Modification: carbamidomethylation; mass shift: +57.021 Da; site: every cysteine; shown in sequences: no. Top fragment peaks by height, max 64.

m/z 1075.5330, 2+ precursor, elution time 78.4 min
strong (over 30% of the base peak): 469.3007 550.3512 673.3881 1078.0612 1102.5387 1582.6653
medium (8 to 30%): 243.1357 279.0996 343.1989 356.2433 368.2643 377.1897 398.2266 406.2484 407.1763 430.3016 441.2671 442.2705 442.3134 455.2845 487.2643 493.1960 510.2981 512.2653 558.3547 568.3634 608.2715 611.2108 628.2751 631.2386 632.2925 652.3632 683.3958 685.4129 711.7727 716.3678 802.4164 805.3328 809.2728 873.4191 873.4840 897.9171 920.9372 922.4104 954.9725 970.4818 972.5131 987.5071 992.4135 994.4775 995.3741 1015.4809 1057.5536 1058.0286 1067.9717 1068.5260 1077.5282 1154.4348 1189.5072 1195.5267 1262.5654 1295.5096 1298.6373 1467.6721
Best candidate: EIILVDDYSDNAEDGALLGK [confident]
Error: +4.1 ppm; Residues the ladder does not order: E1-I2, D7-S9, G15-A16, L17-K20
Peak annotations:
  243.1357 b2
  430.3016 y4
  441.2671 int. ILVD
  469.3007 b4
  550.3512 b5-H2O
  558.3547 y6
  568.3634 b5
  673.3881 y7
  683.3958 b6
  802.4164 y8
  873.4840 y9
  897.9171 y17(2+)
  970.4818 y10-NH3
  987.5071 y10
  1102.5387 y11
  1467.6721 y14
  1582.6653 y15

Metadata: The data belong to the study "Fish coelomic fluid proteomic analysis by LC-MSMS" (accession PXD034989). Protease for the digest: trypsin. Acquisition was done on timsTOF Pro.